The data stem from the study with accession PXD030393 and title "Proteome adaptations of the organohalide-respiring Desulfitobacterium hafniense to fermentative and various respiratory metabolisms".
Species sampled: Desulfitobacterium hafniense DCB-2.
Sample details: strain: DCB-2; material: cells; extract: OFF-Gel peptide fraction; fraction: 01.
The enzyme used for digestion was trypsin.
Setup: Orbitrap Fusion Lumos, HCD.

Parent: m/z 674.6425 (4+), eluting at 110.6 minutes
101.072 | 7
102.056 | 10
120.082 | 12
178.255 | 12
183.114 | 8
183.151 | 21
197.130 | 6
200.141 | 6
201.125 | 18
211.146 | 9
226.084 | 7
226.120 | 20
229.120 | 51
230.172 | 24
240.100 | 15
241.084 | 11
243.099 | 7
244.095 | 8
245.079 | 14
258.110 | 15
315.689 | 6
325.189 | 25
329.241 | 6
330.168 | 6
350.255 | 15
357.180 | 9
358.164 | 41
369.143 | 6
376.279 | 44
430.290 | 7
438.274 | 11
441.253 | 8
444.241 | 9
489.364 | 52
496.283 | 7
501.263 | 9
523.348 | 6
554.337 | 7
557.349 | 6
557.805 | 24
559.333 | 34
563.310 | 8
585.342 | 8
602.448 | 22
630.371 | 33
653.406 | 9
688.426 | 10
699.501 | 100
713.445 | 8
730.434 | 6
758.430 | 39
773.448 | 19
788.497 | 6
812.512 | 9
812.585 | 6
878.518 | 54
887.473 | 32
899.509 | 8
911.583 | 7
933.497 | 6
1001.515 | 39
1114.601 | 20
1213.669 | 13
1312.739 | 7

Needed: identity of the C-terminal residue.
Lysine, i.e. K.

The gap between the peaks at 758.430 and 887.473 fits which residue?
Spacing 129.043 -> glutamate (E), residue mass 129.043.

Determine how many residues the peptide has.
It contains 20 residues.

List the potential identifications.
(tmt)-VTEAQENLVVEQEANLPLLK(tmt)
Estimated confidence: 99%

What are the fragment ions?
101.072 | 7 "imm Q"
102.056 | 10 "imm E"
120.082 | 12 "n/a"
178.255 | 12 "n/a"
183.114 | 8 "n/a"
183.151 | 21 "internal LP-CO"
197.130 | 6 "n/a"
200.141 | 6 "n/a"
201.125 | 18 "internal VE-CO"
211.146 | 9 "internal LP"
226.084 | 7 "internal EN-H2O"
226.120 | 20 "n/a"
229.120 | 51 "internal VE"
230.172 | 24 "whole tag"
240.100 | 15 "internal QE-H2O"
241.084 | 11 "n/a"
243.099 | 7 "n/a"
244.095 | 8 "internal EN"
245.079 | 14 "n/a"
258.110 | 15 "internal QE"
315.689 | 6 "n/a"
325.189 | 25 "internal NLP"
329.241 | 6 "b(1)"
330.168 | 6 "n/a"
350.255 | 15 "y(4)²⁺"
357.180 | 9 "internal ENL"
358.164 | 41 "n/a"
369.143 | 6 "n/a"
376.279 | 44 "y(1)"
430.290 | 7 "b(2)"
438.274 | 11 "internal NLPL"
441.253 | 8 "n/a"
444.241 | 9 "n/a"
489.364 | 52 "y(2)"
496.283 | 7 "n/a"
501.263 | 9 "n/a"
523.348 | 6 "n/a"
554.337 | 7 "n/a"
557.349 | 6 "n/a"
557.805 | 24 "n/a"
559.333 | 34 "b(3)"
563.310 | 8 "n/a"
585.342 | 8 "n/a"
602.448 | 22 "y(3)"
630.371 | 33 "b(4)"
653.406 | 9 "n/a"
688.426 | 10 "n/a"
699.501 | 100 "y(4)"
713.445 | 8 "n/a"
730.434 | 6 "a(5)"
758.430 | 39 "b(5)"
773.448 | 19 "n/a"
788.497 | 6 "n/a"
812.512 | 9 "n/a"
812.585 | 6 "y(5)"
878.518 | 54 "n/a"
887.473 | 32 "b(6)"
899.509 | 8 "n/a"
911.583 | 7 "n/a"
933.497 | 6 "n/a"
1001.515 | 39 "b(7)"
1114.601 | 20 "b(8)"
1213.669 | 13 "b(9)"
1312.739 | 7 "b(10)"